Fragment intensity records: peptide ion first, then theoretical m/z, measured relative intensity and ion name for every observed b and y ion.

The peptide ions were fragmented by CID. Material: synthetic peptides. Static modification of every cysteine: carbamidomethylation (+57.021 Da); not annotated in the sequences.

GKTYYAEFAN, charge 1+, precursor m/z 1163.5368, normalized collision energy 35
351.166,2 y(3);
450.235,9 b(4);
480.209,4 y(4);
551.246,7 y(5);
613.298,65 b(5);
684.335,129 b(6);
714.309,31 y(6);
813.378,243 b(7);
877.373,26 y(7);
960.446,512 b(8);
978.420,21 y(8);
1031.483,999 b(9);
1106.515,4 y(9)

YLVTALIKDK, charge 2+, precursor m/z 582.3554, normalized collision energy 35
262.140,71 y(2);
277.155,423 b(2);
308.705,1 y(5)++;
344.224,5 y(6)++;
376.223,67 b(3);
390.235,84 y(3);
394.747,14 y(7)++;
444.282,392 y(8)++;
451.789,1 b(8)++;
477.271,44 b(4);
500.824,126 y(9)++;
503.319,130 y(4);
509.303,7 b(9)++;
548.308,57 b(5);
616.403,197 y(5);
661.392,67 b(6);
687.440,254 y(6);
774.476,63 b(7);
788.488,727 y(7);
887.556,999 y(8);
902.571,14 b(8);
1000.640,35 y(9);
1017.598,99 b(9)

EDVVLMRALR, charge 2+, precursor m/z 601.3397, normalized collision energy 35
175.119,16 y(1);
245.077,19 b(2);
288.203,6 y(2);
323.694,4 y(5)++;
344.145,22 b(3);
359.240,21 y(3);
380.237,14 y(6)++;
429.771,17 y(7)++;
443.214,10 b(4);
479.305,999 y(8)++;
514.284,3 b(9)++;
515.341,5 y(4);
536.818,106 y(9)++;
556.298,7 b(5);
646.382,9 y(5);
687.338,3 b(6);
759.466,13 y(6);
843.439,12 b(7);
858.534,7 y(7);
914.476,10 b(8);
957.603,2 y(8);
1027.560,75 b(9);
1072.630,1 y(9)

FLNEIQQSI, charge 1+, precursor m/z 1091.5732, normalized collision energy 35
347.193,16 y(3);
375.203,38 b(3);
475.251,215 y(4);
504.245,224 b(4);
588.335,82 y(5);
617.329,357 b(5);
717.378,88 y(6);
745.388,512 b(6);
831.421,122 y(7);
873.446,980 b(7);
944.505,24 y(8);
960.479,999 b(8)

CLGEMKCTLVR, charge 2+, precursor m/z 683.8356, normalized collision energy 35
274.122,212 b(2);
274.187,212 y(2);
331.143,160 b(3);
360.164,62 b(6)++;
387.271,141 y(3);
440.180,72 b(7)++;
454.246,143 y(7)++;
460.186,220 b(4);
488.319,191 y(4);
547.246,466 b(9)++;
547.278,466 y(9)++;
591.227,98 b(5);
596.780,266 b(10)++;
648.350,999 y(5);
719.321,127 b(6);
776.445,352 y(6);
879.352,81 b(7);
907.485,548 y(7);
980.400,20 b(8);
1036.528,152 y(8);
1093.484,513 b(9);
1093.549,513 y(9);
1192.552,178 b(10)

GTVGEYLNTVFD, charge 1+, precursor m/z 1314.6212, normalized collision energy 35
380.182,1 y(3);
444.209,12 b(5);
481.229,3 y(4);
595.272,24 y(5);
607.272,48 b(6);
708.356,78 y(6);
720.356,182 b(7);
834.399,175 b(8);
871.420,82 y(7);
935.447,284 b(9);
1000.462,93 y(8);
1034.515,999 b(10);
1057.484,77 y(9);
1156.552,71 y(10);
1181.584,528 b(11);
1257.600,5 y(11)

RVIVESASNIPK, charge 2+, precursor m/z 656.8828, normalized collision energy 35
244.166,377 y(2);
256.177,6 b(2);
315.184,13 y(6)++;
357.250,22 y(3);
369.261,59 b(3);
378.224,9 b(7)++;
421.740,11 b(8)++;
423.222,5 y(8)++;
468.329,53 b(4);
471.293,26 y(4);
478.762,17 b(9)++;
529.298,10 y(10)++;
535.304,100 b(10)++;
558.325,37 y(5);
578.832,5 y(11)++;
583.830,40 b(11)++;
597.372,117 b(5);
629.362,79 y(6);
684.404,36 b(6);
716.394,60 y(7);
755.441,70 b(7);
842.473,45 b(8);
845.436,16 y(8);
944.505,12 y(9);
956.516,310 b(9);
1057.589,8 y(10);
1069.600,999 b(10);
1156.657,30 y(11);
1166.653,17 b(11)

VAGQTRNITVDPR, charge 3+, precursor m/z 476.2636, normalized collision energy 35
171.113,39 b(2);
175.119,30 y(1);
194.103,1 y(3)++;
228.134,8 b(3);
272.172,999 y(2);
294.161,10 y(5)++;
307.174,11 b(6)++;
350.703,5 y(6)++;
356.193,19 b(4);
387.199,21 y(3);
420.738,107 b(8)++;
457.241,40 b(5);
486.267,33 y(4);
520.796,34 b(10)++;
536.299,38 y(9)++;
578.309,767 b(11)++;
587.315,127 y(5);
600.328,15 y(10)++;
613.342,26 b(6);
628.839,362 y(11)++;
664.357,78 y(12)++;
700.399,11 y(6);
727.385,14 b(7);
814.442,10 y(7);
840.469,56 b(8);
941.516,4 b(9);
1040.585,1 b(10)

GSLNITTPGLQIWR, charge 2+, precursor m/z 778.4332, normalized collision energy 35
258.145,26 b(3);
361.198,33 y(2);
372.188,11 b(4);
435.253,5 y(7)++;
474.282,66 y(3);
485.272,116 b(5);
536.301,33 y(9)++;
586.320,68 b(6);
592.843,51 y(10)++;
602.341,120 y(4);
649.864,43 y(11)++;
687.367,374 b(7);
706.406,65 y(12)++;
715.425,120 y(5);
749.922,268 y(13)++;
772.446,56 y(6);
784.420,50 b(8);
841.441,27 b(9);
869.499,999 y(7);
954.525,120 b(10);
970.547,280 y(8);
1071.595,578 y(9);
1082.584,77 b(11);
1184.679,70 y(10);
1195.668,31 b(12);
1298.722,32 y(11);
1381.747,79 b(13)

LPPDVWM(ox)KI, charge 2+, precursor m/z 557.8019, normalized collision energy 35
211.144,127 b(2);
260.197,26 y(2);
297.159,3 y(4)++;
308.197,8 b(3);
346.694,4 y(5)++;
404.207,4 y(6)++;
407.232,25 y(3);
423.224,26 b(4);
452.733,187 y(7)++;
492.255,74 b(8)++;
501.260,999 y(8)++;
522.292,58 b(5);
593.312,42 y(4);
692.380,48 y(5);
708.372,13 b(6);
807.407,21 y(6);
855.407,60 b(7);
904.460,719 y(7);
983.502,24 b(8);
1001.512,11 y(8)

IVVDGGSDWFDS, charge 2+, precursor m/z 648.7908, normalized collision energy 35
213.160,343 b(2);
221.077,233 y(2);
312.228,499 b(3);
368.145,233 y(3);
427.255,262 b(4);
484.277,151 b(5);
541.298,183 b(6);
554.225,198 y(4);
628.330,233 b(7);
669.251,120 y(5);
743.357,238 b(8);
756.284,70 y(6);
813.305,133 y(7);
870.326,294 y(8);
929.436,695 b(9);
985.353,999 y(9);
1076.505,742 b(10);
1084.422,277 y(10);
1183.490,15 y(11);
1191.532,429 b(11)

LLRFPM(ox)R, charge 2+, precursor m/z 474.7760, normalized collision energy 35
175.119,754 y(1);
227.175,275 b(2);
265.676,7 b(4)++;
283.641,47 y(4)++;
314.202,97 b(5)++;
322.154,62 y(2);
361.692,204 y(5)++;
383.277,634 b(3);
387.720,228 b(6)++;
418.234,175 y(6)++;
419.207,331 y(3);
530.345,321 b(4);
566.276,737 y(4);
627.398,78 b(5);
722.377,33 y(5);
774.433,999 b(6);
835.461,15 y(6)